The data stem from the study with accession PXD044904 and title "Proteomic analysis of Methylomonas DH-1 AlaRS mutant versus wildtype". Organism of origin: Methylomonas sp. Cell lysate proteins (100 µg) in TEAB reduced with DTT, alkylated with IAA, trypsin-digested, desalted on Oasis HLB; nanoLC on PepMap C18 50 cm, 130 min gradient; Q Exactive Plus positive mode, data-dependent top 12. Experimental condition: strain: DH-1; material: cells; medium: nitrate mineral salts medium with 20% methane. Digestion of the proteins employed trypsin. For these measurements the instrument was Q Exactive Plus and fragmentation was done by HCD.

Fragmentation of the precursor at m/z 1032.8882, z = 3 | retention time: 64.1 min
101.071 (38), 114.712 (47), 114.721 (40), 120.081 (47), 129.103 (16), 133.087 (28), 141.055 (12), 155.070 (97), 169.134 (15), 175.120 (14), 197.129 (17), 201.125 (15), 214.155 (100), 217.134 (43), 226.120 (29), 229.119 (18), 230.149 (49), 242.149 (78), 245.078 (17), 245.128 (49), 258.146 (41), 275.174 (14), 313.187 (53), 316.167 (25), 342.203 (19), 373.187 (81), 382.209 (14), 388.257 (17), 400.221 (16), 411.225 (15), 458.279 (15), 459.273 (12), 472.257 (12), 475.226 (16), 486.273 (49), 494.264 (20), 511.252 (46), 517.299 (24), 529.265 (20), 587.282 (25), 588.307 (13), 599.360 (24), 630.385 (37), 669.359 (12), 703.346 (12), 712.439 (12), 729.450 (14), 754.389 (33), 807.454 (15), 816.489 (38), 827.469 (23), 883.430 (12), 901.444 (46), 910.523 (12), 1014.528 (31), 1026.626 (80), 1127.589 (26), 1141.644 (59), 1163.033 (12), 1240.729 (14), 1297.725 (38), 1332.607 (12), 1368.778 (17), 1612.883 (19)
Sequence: (cam)-ALASEPQFILLDEPFAGVDPISVLELQK [0.75]
Peak annotations:
mz,ion
214.155,a2
373.187,internal PQF
1026.626,y9
242.149,b2
1141.644,y10
313.187,b3
486.273,internal PQFI
245.128,internal PF
120.081,imm(F)
511.252,b5-18
901.444,b8
217.134,internal PF-28
258.146,y2-17
816.489,y7
101.071,a1
1297.725,y12
630.385,y5
1014.528,b9
226.120,internal PQ
1127.589,b10
587.282,internal PFAGVD
316.167,internal PFA
599.360,internal PQFIL
517.299,y4
529.265,b5
1612.883,y15
342.203,internal LLD
229.119,internal LD
388.257,y3
245.078,internal DE
1368.778,y13
400.221,b4
129.103,y1-18
201.125,internal IS
1240.729,y11
275.174,y2
382.209,b4-18
729.450,y6
883.430,b8-18
472.257,internal PFAGV
712.439,internal PQFILL